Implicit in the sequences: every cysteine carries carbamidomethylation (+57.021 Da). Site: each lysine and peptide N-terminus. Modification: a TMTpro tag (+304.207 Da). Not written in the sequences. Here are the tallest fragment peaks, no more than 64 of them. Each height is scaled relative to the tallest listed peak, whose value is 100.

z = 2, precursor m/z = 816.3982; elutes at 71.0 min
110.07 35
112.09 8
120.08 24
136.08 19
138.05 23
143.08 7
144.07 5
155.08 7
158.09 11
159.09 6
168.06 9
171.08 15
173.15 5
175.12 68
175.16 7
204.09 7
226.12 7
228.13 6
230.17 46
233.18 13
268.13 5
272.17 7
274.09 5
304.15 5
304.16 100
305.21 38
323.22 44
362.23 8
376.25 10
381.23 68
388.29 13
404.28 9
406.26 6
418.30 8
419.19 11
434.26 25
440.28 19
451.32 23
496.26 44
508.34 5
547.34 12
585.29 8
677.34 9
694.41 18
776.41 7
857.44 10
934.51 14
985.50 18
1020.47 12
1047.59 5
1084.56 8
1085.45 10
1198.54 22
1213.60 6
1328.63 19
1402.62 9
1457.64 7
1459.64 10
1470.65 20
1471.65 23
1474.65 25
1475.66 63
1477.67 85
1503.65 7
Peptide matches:
- EIFM(+31.99)QVEDER	0.90
Theoretical neutral mass: 1630.7833 Da; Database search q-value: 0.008; Source protein: Myosin-10 (MYH10, P35580); Location: 1853-1862; Taxon: Homo sapiens; Residues whose order the peaks leave open: none
Explained peaks:
m/z 112.09: immonium R-17
m/z 120.08: immonium F
m/z 158.09: y1-17
m/z 175.12: y1
m/z 304.16: y2
m/z 305.21: intact tag
m/z 406.26: a1
m/z 419.19: y3
m/z 434.26: b1
m/z 547.34: b2
m/z 694.41: b3
m/z 857.44: b4
m/z 985.50: b5
m/z 1084.56: b6
m/z 1085.45: y8
m/z 1198.54: y9
m/z 1213.60: b7
m/z 1328.63: b8

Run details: The sample under study is from Homo sapiens. Protein cleavage by trypsin. Which instrument and fragmentation? Orbitrap Exploris 480 and HCD.